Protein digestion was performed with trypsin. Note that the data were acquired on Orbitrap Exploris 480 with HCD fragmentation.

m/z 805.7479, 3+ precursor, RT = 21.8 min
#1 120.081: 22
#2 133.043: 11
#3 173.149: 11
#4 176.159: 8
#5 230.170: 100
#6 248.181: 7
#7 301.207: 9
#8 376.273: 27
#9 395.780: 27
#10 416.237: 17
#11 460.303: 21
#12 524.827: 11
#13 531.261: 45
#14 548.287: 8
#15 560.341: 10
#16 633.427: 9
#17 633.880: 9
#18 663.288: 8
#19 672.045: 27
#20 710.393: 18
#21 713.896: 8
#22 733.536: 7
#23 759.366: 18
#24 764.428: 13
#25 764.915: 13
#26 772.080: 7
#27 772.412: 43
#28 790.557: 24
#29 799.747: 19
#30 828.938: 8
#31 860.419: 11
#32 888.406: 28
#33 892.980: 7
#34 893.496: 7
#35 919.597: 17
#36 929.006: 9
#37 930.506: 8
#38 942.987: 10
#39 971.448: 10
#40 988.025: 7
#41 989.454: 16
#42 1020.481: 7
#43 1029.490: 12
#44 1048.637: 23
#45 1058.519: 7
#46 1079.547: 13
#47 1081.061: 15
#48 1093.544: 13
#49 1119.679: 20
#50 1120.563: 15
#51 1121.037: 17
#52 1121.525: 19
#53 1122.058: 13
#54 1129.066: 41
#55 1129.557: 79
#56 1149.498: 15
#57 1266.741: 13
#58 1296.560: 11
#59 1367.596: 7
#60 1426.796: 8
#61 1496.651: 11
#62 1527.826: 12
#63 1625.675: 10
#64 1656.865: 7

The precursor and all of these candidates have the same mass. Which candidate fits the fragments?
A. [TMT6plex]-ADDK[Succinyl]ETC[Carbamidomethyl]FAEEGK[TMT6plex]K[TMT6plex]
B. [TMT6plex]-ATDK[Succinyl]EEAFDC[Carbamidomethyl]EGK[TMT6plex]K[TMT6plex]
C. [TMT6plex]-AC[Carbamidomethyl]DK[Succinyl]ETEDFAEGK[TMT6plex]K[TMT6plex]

[TMT6plex]-ADDK[Succinyl]ETC[Carbamidomethyl]FAEEGK[TMT6plex]K[TMT6plex], candidate A.

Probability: 90%
Fragment matches:
ion	m/z
y1 +K[TMT6plex]	376.27
y2 +K[TMT6plex]	733.54
y3 +G	790.56
y3++	395.78
y4 +E	919.60
y4++	460.30
y5 +E	1048.64
y5++	524.83
y6 +A	1119.68
y6++	560.34
y7 +F	1266.74
y7++	633.88
y8 +C[Carbamidomethyl]	1426.80
y8++	713.90
y9 +T	1527.83
y9++	764.43
y10 +E	1656.87
y10++	828.94
y11++ +K[Succinyl]	942.99
b1 +[TMT6plex]-A	301.21
b2 +D	416.24
b3 +D	531.26
b4 +K[Succinyl]	759.37
b5 +E	888.41
b6 +T	989.45
b7 +C[Carbamidomethyl]	1149.50
b8 +F	1296.56
b9 +A	1367.60
b10 +E	1496.65
b11 +E	1625.68
b13++ +GK[TMT6plex]	1020.48
b6-H2O	971.45
a5	860.42
precursor-H2O+++	799.75
imm F	120.08
imm C(cam)	133.04
tag ion	230.17